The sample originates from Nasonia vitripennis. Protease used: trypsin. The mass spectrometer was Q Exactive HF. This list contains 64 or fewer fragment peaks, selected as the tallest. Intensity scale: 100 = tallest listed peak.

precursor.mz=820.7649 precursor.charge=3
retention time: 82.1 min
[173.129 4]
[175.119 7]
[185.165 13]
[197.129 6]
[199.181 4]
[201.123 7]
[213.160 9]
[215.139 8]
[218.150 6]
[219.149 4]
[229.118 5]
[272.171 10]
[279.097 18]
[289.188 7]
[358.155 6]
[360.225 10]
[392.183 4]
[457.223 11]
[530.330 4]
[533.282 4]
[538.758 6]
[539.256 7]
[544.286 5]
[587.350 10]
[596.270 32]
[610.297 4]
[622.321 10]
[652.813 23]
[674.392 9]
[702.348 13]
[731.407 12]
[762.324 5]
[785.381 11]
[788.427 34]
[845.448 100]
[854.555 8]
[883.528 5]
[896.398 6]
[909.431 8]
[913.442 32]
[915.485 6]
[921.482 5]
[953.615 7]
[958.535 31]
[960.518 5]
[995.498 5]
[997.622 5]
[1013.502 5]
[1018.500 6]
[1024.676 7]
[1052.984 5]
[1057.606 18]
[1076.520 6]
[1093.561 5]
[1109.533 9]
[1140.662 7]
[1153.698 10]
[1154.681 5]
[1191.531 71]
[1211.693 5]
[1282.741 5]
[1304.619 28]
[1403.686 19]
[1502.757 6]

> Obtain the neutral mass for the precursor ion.
M = (m/z − 1.00728) × 3 = 2459.273 Da.

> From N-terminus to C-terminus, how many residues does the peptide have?
25 amino acid residues.

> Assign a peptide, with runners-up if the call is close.
PPIADQYQYDLVVLGGGSGGLAAAK - 99%

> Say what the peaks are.
185.165 internal LV-CO; 201.123 y2-NH3; 213.160 internal LV; 218.150 y2; 229.118 internal DL; 279.097 internal YD; 289.188 y3; 360.225 y4; 392.183 internal YDL; 530.330 y6; 587.350 y7; 622.321 b6; 674.392 y8; 731.407 y9; 785.381 b7; 788.427 y10; 845.448 y11; 913.442 b8; 958.535 y12; 1057.606 y13; 1191.531 b10; 1304.619 b11; 1403.686 b12; 1502.757 b13

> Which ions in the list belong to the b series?
b6, b7, b8, b10, b11, b12 and b13.

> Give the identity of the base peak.
m/z 845.448 is y11: the last 11 residues (GGGSGGLAAAK), charge 1+.